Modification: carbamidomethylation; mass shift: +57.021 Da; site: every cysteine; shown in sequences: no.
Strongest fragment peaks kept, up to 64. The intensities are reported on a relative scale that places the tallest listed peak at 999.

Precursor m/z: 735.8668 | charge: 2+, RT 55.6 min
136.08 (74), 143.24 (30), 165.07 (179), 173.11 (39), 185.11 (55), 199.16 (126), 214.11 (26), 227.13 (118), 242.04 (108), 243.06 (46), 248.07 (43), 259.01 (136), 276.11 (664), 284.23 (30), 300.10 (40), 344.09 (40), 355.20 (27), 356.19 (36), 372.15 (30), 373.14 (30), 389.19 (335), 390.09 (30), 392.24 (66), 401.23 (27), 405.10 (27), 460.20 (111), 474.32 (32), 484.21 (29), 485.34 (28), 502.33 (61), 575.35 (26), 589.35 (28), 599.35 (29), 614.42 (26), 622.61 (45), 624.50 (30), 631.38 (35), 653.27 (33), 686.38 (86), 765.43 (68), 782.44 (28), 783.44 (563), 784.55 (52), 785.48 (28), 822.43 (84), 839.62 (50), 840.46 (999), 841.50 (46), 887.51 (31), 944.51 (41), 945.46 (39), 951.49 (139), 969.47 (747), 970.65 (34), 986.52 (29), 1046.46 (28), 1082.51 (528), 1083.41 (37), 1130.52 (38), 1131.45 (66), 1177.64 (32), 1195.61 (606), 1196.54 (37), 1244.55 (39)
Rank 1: FQLLEGPPESMGR(+10)
Probability correct: 99%
Alternatives: none found
Mods: a heavy SILAC label on R13
Chemical formula: C58[13C]6H101N13[15N]4O20S
Precursor error: -1.5 ppm
Cleavages seen: 11 of 12
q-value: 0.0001
Protein match: Rab GDP dissociation inhibitor alpha (GDI1, P31150)
Species: Homo sapiens
Order not shown by the fragments: F1-Q2
Labelled peaks:
136.08 74 ?
143.24 30 ?
165.07 179 ?
173.11 39 ?
185.11 55 y1
199.16 126 ?
214.11 26 ?
227.13 118 ?
242.04 108 y2
243.06 46 ?
248.07 43 a2
259.01 136 b2-NH3
276.11 664 b2
284.23 30 ?
300.10 40 ?
344.09 40 ?
355.20 27 y3-H2O
356.19 36 y3-NH3
372.15 30 b3-NH3
373.14 30 y3
389.19 335 b3
390.09 30 b3 iso1
392.24 66 y7^2
401.23 27 ?
405.10 27 ?
460.20 111 y4
474.32 32 a4
484.21 29 b4-H2O
485.34 28 ?
502.33 61 b4
575.35 26 ?
589.35 28 y5
599.35 29 ?
614.42 26 b5-NH3
622.61 45 ?
624.50 30 ?
631.38 35 b5
653.27 33 ?
686.38 86 y6
765.43 68 y7-H2O
782.44 28 ?
783.44 563 y7
784.55 52 y7 iso1
785.48 28 ?
822.43 84 y8-H2O
839.62 50 ?
840.46 999 y8
841.50 46 y8 iso1
887.51 31 ?
944.51 41 ?
945.46 39 ?
951.49 139 y9-H2O
969.47 747 y9
970.65 34 y9 iso1
986.52 29 ?
1046.46 28 ?
1082.51 528 y10
1083.41 37 y10 iso1
1130.52 38 ?
1131.45 66 ?
1177.64 32 y11-H2O
1195.61 606 y11
1196.54 37 y11 iso1
1244.55 39 ?

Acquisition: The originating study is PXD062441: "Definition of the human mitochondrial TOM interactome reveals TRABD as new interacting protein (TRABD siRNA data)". The origin of the sample is Homo sapiens. Cleavage enzyme: trypsin. Spectra from Orbitrap Ascend, fragmentation method HCD. Low-resolution MS/MS; allow 0.5 m/z on fragment masses.